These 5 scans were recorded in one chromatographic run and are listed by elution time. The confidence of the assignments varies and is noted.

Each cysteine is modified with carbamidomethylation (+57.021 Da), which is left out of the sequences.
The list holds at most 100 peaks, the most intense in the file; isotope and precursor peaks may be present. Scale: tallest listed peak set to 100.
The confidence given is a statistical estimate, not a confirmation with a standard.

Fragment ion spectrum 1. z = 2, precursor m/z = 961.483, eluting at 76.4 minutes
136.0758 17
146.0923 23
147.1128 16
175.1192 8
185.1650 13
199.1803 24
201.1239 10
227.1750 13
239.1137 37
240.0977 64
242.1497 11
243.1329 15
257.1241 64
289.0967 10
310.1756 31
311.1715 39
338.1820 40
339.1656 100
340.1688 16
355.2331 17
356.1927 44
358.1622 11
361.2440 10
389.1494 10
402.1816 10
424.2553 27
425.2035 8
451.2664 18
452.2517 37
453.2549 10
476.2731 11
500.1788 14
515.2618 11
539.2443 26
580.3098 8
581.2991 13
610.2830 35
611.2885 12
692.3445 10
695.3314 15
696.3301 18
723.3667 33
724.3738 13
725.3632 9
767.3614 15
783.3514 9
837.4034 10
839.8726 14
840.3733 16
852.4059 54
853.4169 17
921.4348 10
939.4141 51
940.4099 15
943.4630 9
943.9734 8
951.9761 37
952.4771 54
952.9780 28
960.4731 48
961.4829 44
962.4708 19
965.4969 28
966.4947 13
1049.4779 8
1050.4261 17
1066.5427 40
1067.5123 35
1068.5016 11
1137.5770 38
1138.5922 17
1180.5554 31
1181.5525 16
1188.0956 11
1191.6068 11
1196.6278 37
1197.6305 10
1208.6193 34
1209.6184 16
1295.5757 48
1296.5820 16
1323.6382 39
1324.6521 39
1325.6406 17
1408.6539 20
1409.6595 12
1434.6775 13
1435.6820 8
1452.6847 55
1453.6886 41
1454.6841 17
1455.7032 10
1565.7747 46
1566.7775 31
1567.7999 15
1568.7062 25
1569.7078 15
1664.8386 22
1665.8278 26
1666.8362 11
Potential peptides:
1) QQVIEDAATIELANDYK via the M+1 peak (0.99)
Labelled peaks: y1 (147.1128), y2 (310.1756), y3 (425.2035), y4 (539.2443), y5 (610.2830), y6 (723.3667), y7 (852.4059), y8 (965.4969), y9 (1066.5427), y10 (1137.5770), y11 (1208.6193), y12 (1323.6382), y13 (1452.6847), y14 (1565.7747), y15 (1664.8386), b2 (257.1241), b3 (356.1927), y13-H2O (1434.6775), b2-H2O (239.1137), b2-NH3 (240.0977), b3-H2O (338.1820), b3-NH3 (339.1656), b4-H2O (451.2664), b4-NH3 (452.2517), b5-H2O (580.3098), b5-NH3 (581.2991), b6-H2O (695.3314), b7-NH3 (767.3614), b8-H2O (837.4034), p-H2O 2+ (951.9761), p-NH3 2+ (952.4771), int IE (243.1329), int IED (358.1622), immonium Y (136.0758), b3-NH3 13C (340.1688), b4-NH3 13C (453.2549), y5 13C (611.2885), b6-H2O 13C (696.3301), y6 13C (724.3738), y7 13C (853.4169), p-NH3 2+ 13C (952.9780), y8 13C (966.4947), y11 13C (1209.6184), y12 13C (1324.6521), y13-H2O 13C (1435.6820), y13 13C (1453.6886), y13 13C2 (1454.6841), y14 13C (1566.7775), y15 13C (1665.8278), y15 13C2 (1666.8362)

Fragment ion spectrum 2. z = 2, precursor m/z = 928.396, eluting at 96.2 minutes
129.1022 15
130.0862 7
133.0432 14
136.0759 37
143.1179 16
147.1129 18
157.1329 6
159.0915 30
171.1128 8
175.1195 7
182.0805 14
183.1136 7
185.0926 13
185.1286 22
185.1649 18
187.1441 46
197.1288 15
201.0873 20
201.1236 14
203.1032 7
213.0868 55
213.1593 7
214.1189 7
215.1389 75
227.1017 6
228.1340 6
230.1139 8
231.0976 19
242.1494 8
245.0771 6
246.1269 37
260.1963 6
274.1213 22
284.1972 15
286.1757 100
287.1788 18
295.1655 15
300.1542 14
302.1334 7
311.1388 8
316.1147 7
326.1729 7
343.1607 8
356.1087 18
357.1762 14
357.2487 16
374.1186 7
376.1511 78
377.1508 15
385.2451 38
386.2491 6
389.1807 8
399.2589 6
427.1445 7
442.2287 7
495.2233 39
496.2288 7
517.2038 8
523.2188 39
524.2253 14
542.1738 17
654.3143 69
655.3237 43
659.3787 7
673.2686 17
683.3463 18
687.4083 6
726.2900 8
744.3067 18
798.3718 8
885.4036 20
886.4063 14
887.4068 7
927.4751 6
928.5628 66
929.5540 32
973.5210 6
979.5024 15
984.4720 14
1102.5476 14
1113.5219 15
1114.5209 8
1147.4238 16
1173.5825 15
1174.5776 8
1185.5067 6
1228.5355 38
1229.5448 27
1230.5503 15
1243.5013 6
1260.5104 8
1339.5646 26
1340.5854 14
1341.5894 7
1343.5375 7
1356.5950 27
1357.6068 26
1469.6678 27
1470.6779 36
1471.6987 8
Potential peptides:
1) EDEADLANCEITEAIY (0.90)
Labelled peaks: y1 (182.0805), y2 (295.1655), b2 (245.0771), b3 (374.1186), b6 (673.2686), b7 (744.3067), b10 (1147.4238), b11 (1260.5104), b3-H2O (356.1087), b4-H2O (427.1445), b5-H2O (542.1738), b7-H2O (726.2900), b12-H2O (1343.5375), immonium C(cam) (133.0432), immonium Y (136.0759)

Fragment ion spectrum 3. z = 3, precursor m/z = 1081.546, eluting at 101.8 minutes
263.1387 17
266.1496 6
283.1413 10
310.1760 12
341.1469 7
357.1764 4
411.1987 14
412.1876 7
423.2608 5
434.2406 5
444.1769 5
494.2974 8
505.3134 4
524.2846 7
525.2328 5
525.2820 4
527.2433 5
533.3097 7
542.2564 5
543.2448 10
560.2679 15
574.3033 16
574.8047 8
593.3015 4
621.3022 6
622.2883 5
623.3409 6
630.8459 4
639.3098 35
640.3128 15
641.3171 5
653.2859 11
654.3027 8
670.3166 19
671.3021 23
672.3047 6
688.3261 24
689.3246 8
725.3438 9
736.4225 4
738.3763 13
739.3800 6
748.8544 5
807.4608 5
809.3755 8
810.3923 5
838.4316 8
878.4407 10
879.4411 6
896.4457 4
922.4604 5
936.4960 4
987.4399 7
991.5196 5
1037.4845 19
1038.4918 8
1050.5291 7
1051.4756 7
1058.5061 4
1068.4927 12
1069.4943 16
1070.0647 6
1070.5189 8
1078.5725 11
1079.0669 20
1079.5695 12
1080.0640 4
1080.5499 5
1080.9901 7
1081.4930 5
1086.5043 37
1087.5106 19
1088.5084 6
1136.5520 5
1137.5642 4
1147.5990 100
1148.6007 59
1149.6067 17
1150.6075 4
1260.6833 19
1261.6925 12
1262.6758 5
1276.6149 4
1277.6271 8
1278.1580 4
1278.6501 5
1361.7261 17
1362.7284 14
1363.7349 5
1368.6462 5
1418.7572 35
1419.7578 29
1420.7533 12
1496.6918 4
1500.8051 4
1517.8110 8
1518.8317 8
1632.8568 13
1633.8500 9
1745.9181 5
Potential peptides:
1) TGTSNVQPSDVPGQQLDVGTLPNEALEAIYK via the M+1 peak (0.99)
Labelled peaks: y2 (310.1760), y3 (423.2608), y4 (494.2974), y5 (623.3409), y6 (736.4225), y7 (807.4608), y8 (936.4960), y10 (1147.5990), y10 2+ (574.3033), y11 (1260.6833), y11 2+ (630.8459), y12 (1361.7261), y13 (1418.7572), y14 (1517.8110), y15 (1632.8568), y16 (1745.9181), y20 2+ (1078.5725), b6 (560.2679), b7 (688.3261), b10 (987.4399), b11 (1086.5043), b14 (1368.6462), b15 (1496.6918), y14-NH3 (1500.8051), y20-NH3 2+ (1070.0647), b5-NH3 (444.1769), b6-H2O (542.2564), b6-NH3 (543.2448), b7-H2O (670.3166), b7-NH3 (671.3021), b11-H2O (1068.4927), a11 (1058.5061), int PGQ (283.1413), int PNE (341.1469), int QLD (357.1764), int PGQQ (411.1987), int PGQQL (524.2846), int PGQQLD (639.3098), y10 2+ 13C (574.8047), int PGQQLD 13C (640.3128), int PGQQLD 13C2 (641.3171), b7-NH3 13C (672.3047), b7 13C (689.3246), b11-H2O 13C (1069.4943), y20 2+ 13C (1079.0669), y20 2+ 13C2 (1079.5695), y20 2+ 13C3 (1080.0640), b11 13C (1087.5106), b11 13C2 (1088.5084), y10 13C (1148.6007), y10 13C2 (1149.6067), y10 13C3 (1150.6075), y11 13C (1261.6925), y12 13C (1362.7284), y12 13C2 (1363.7349), y13 13C (1419.7578), y13 13C2 (1420.7533), y15 13C (1633.8500)

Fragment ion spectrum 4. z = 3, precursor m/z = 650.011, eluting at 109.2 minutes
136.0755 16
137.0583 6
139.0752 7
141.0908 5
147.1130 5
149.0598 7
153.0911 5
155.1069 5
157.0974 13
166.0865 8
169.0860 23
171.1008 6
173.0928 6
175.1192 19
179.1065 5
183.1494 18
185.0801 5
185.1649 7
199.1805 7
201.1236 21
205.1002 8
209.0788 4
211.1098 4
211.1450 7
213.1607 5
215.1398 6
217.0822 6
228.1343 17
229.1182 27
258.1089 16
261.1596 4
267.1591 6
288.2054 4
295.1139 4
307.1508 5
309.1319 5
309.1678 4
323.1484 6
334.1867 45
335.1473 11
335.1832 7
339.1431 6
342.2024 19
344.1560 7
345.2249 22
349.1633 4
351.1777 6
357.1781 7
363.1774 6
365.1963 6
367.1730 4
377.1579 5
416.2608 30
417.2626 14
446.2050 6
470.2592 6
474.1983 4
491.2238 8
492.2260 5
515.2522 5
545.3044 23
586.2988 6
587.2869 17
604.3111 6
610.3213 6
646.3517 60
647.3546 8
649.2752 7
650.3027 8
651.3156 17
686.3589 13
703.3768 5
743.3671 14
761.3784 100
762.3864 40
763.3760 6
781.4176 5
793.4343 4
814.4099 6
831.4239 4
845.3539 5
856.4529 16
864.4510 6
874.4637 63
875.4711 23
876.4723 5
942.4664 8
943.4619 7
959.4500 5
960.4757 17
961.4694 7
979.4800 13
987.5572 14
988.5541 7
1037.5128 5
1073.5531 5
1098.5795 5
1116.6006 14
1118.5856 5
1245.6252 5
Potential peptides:
1) AGNTFIVQELLDTEAGIR via the M+1 peak (0.99)
Labelled peaks: y1 (175.1192), y2 (288.2054), y3 (345.2249), y4 (416.2608), y5 (545.3044), y6 (646.3517), y7 (761.3784), y8 (874.4637), y9 (987.5572), y10 (1116.6006), b4 (344.1560), b5 (491.2238), b6 (604.3111), b7 (703.3768), b9 (960.4757), b10 (1073.5531), y7-H2O (743.3671), y8-H2O (856.4529), y10-H2O (1098.5795), y14-H2O 2+ (793.4343), b5-NH3 (474.1983), b6-H2O (586.2988), b6-NH3 (587.2869), b7-NH3 (686.3589), b8-NH3 (814.4099), b9-H2O (942.4664), int IV-CO (185.1649), int LD-CO (201.1236), int IV (213.1607), int DT (217.0822), int VQ (228.1343), int LD (229.1182), int QE (258.1089), int FI (261.1596), int LLD (342.2024), int VQE (357.1781), int IVQE (470.2592), y4 13C (417.2626), b5 13C (492.2260), y6 13C (647.3546), y7 13C (762.3864), y8 13C (875.4711), y8 13C2 (876.4723), b9-H2O 13C (943.4619), y9 13C (988.5541)

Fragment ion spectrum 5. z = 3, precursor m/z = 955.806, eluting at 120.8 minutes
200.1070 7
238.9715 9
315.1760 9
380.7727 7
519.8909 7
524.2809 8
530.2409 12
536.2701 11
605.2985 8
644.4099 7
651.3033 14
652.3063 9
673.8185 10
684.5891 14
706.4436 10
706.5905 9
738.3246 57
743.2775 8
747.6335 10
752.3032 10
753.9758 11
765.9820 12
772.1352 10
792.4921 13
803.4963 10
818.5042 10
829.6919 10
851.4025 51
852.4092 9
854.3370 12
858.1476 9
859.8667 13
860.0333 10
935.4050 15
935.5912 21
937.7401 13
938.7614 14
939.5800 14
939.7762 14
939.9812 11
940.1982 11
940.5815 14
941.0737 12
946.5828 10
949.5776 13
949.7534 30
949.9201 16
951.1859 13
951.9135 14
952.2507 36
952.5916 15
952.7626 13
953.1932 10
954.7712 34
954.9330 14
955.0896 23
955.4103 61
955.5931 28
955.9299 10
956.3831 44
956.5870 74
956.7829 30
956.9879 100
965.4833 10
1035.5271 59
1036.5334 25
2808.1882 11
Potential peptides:
1) SFGFLAGDAVDPYLYNVALLSDSSGSAK via the M+1 peak (0.60)
Labelled peaks: y6 (536.2701), y7 (651.3033), y8 (738.3246), y9 (851.4025), y11 (1035.5271), b10 (965.4833), b6-H2O (605.2985), y7 13C (652.3063), y9 13C (852.4092), y11 13C (1036.5334)

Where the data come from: The sample was obtained from Giardia lamblia ATCC 50803. Sample details: material: trophozoite cells; medium: TYI-S-33; strain: WB-C6; genotype: parental, metronidazole sensitive. Protein digestion was performed with trypsin. Peptides were fragmented with HCD and the spectra were recorded on Q Exactive Plus.